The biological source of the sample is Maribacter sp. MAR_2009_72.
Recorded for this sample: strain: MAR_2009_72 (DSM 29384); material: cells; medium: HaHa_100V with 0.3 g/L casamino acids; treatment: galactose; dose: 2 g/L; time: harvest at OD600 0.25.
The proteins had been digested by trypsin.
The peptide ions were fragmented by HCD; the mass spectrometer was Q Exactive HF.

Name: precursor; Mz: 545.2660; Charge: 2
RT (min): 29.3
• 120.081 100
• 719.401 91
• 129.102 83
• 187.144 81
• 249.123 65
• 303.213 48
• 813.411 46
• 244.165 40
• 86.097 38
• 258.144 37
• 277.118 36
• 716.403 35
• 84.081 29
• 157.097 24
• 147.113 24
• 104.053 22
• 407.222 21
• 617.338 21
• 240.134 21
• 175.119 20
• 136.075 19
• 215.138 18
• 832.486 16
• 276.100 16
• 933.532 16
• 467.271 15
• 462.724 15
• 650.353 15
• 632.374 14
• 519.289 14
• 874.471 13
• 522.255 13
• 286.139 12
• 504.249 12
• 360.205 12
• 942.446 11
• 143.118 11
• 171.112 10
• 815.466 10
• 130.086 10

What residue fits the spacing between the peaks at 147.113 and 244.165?
Delta = 97.052; match: proline (P) (residue mass 97.053).

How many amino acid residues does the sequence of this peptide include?
Number of residues: 8.

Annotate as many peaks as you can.
120.08 imm. F; 129.10 y(1)-H2O; 249.12 a(2); 813.41 y(6); 244.17 y(2); 277.12 b(2); 84.08 imm. K-NH3; 147.11 y(1); 136.08 imm. Y; 462.72 y(7)-H2O++; 650.35 y(5); 522.26 y(4); 504.25 y(4)-H2O; 942.45 y(7); 130.09 y(1)-NH3

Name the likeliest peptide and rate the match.
FEYKDYPK (prob. 99%)